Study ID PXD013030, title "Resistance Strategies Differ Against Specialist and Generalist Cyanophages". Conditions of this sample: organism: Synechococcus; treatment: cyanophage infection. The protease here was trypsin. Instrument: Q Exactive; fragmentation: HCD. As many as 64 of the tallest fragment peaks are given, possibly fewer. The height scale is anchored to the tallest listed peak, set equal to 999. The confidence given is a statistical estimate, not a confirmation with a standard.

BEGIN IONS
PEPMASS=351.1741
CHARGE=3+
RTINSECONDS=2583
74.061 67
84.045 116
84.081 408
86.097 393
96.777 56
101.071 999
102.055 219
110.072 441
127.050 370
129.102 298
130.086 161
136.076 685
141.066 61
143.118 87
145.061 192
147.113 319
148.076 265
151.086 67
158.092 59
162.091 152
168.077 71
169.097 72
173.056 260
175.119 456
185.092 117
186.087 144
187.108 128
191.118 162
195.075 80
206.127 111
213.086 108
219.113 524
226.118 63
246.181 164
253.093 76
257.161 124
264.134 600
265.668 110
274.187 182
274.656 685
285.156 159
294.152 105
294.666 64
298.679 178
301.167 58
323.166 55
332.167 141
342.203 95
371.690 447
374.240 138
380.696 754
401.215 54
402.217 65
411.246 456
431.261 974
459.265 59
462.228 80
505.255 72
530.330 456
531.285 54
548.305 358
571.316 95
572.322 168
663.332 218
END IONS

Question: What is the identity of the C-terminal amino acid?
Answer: That is arginine (R).

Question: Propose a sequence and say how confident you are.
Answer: (cam)-AYPDHHVR - 90%

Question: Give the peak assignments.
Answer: 101.071 (a1); 110.072 (imm H); 136.076 (imm Y); 158.092 (y1-NH3); 175.119 (y1); 185.092 (int(PD-CO)); 206.127 (y3 2+); 213.086 (int(PD)); 253.093 (int(DH)); 257.161 (y2-NH3); 264.134 (a2); 274.187 (y2); 274.656 (y4 2+); 323.166 (y5-H2O 2+); 332.167 (y5 2+); 371.690 (y6-H2O 2+); 380.696 (y6 2+); 411.246 (y3); 462.228 (y7 2+); 548.305 (y4); 663.332 (y5)

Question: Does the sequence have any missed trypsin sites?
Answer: Count: 0.

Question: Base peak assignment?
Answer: For m/z 101.071, the assignment is a1: the first residue (A), charge 1+, minus CO.

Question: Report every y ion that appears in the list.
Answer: y1, y2, y3, y4, y5, y6 and y7.

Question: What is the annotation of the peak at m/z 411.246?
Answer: The signal at m/z 411.246 is annotated y3: the last 3 residues (HVR), charge 1+.